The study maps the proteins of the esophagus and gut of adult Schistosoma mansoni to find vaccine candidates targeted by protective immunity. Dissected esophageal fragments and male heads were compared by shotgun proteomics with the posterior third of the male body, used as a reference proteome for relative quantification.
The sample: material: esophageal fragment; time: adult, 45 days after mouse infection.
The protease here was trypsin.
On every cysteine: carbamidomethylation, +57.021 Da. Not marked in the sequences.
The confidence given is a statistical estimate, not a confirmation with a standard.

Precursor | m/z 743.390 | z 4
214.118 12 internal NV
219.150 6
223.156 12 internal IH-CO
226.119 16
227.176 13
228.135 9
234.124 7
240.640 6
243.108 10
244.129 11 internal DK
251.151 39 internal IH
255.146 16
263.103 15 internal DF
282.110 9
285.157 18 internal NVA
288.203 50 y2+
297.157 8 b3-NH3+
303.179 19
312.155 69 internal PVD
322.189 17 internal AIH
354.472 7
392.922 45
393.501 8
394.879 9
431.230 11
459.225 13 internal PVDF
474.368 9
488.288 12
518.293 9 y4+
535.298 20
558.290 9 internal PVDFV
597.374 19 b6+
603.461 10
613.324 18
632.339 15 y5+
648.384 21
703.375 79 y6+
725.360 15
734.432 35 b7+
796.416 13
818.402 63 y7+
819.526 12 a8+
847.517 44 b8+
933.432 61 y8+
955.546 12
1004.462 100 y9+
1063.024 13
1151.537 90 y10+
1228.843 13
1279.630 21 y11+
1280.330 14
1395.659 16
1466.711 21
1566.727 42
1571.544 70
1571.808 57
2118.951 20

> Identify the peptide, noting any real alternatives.
AKNVAIHLPVDFVTADKFADDANTEIR [0.99]